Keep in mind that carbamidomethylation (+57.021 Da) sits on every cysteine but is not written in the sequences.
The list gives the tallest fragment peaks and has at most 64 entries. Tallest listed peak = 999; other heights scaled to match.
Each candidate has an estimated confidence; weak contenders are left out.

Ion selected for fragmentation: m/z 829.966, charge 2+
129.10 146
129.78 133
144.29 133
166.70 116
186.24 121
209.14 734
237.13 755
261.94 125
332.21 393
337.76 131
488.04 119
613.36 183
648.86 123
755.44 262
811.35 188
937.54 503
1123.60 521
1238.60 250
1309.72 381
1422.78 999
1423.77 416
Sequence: HVLSVGEPLNPEVIR, 0.90
Calculated monoisotopic mass: 1657.9152 Da; Explained intensity: 66%; Backbone bonds with an ion: 5 of 14; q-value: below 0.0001; Protein match: acetate--CoA ligase (BATR1942_12650, A0ABM5M020); Residues the ladder does not order: H1-V2, S4-V5, G6-E7, P8-N10, P11-R15
Assigned peaks:
613.36	y5
937.54	y8
1123.60	y10
1309.72	y12
1422.78	y13
237.13	b2
332.21	b3-H2O
209.14	a2

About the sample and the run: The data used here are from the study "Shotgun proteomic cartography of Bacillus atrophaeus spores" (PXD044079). Organism(s): Bacillus atrophaeus ATCC 9372. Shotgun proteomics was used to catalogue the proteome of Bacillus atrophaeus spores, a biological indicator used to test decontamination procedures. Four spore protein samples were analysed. Protease: trypsin. Instrument of acquisition: Q Exactive HF.